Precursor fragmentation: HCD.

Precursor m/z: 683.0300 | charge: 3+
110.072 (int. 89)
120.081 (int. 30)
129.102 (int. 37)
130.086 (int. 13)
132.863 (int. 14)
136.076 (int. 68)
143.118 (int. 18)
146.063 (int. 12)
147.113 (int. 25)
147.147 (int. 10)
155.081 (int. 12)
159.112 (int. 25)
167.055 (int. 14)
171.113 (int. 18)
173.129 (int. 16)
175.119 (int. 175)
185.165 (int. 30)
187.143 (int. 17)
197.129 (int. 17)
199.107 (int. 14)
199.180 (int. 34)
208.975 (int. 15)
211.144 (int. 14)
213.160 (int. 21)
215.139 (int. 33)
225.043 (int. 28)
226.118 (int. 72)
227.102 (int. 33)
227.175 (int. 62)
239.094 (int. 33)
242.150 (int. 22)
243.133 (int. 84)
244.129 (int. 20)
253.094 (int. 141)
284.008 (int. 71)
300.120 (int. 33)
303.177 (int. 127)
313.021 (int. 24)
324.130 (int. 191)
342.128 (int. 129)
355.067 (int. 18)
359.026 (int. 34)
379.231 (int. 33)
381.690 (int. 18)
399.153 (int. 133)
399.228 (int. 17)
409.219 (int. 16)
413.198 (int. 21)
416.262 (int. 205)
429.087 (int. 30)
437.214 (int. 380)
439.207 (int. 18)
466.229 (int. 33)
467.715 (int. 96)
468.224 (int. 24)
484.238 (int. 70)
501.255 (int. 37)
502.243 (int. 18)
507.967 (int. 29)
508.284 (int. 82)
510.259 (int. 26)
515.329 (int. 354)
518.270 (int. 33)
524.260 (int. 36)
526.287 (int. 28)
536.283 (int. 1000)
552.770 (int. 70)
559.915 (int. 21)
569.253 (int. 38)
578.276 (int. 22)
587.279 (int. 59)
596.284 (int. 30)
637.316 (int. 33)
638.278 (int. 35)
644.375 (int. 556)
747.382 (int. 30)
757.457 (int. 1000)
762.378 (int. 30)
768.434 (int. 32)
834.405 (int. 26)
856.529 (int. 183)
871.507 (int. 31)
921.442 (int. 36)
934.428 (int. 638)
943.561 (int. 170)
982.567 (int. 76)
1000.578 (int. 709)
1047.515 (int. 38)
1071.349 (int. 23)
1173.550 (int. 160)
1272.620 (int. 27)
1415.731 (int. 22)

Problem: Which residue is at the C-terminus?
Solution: R, arginine.

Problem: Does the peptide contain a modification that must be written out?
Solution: Negative.

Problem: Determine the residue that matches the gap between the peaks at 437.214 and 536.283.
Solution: The observed gap, 99.069, agrees with the residue mass of valine (V), 99.068.

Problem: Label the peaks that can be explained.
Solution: 175.12 [y1 +R], 303.18 [y2 +Q], 416.26 [y3 +L], 515.33 [y4 +V], 644.38 [y5 +E], 757.46 [y6 +I], 379.23 [y6^2+], 856.53 [y7 +V], 943.56 [y8 +S], 1000.58 [y9 +G], 253.09 [b2 +DH], 324.13 [b3 +A], 437.21 [b4 +L], 536.28 [b5 +V], 762.38 [b7 +PE], 381.69 [b7^2+], 439.21 [b8^2+ +D], 934.43 [b9 +G], 467.72 [b9^2+], 1047.52 [b10 +I], 524.26 [b10^2+], 552.77 [b11^2+ +G], 596.28 [b12^2+ +S], 982.57 [y9-H2O], 518.27 [b5-H2O], 1173.55 [b12-H2O], 587.28 [b12-H2O^2+], 1272.62 [b13-H2O], 409.22 [a4], 508.28 [a5], 143.12 [int(GI-CO)], 171.11 [int(GI)], 185.17 [int(LV-CO)], 197.13 [int(VP)], 199.11 [int(PE-CO)], 213.16 [int(LV)], 215.14 [int(IE-CO)], 226.12 [int(GSV-H2O)], 227.10 [int(PE)], 242.15 [int(LQ)], 243.13 [int(IE)], 244.13 [int(GSV)], 342.13 [int(PED)], 399.15 [int(PEDG)], 569.25 [int(PEDGIG)], 110.07 [H immonium]

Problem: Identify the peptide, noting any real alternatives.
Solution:
1. DHALVPEDGIGSVIEVLQR (prob. 99%)

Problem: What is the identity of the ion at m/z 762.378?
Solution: m/z 762.378 corresponds to b7, i.e. the first 7 residues (DHALVPE), charge 1+.

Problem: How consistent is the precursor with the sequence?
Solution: Since the calculated m/z is 683.0321, the error works out to -3.1 ppm.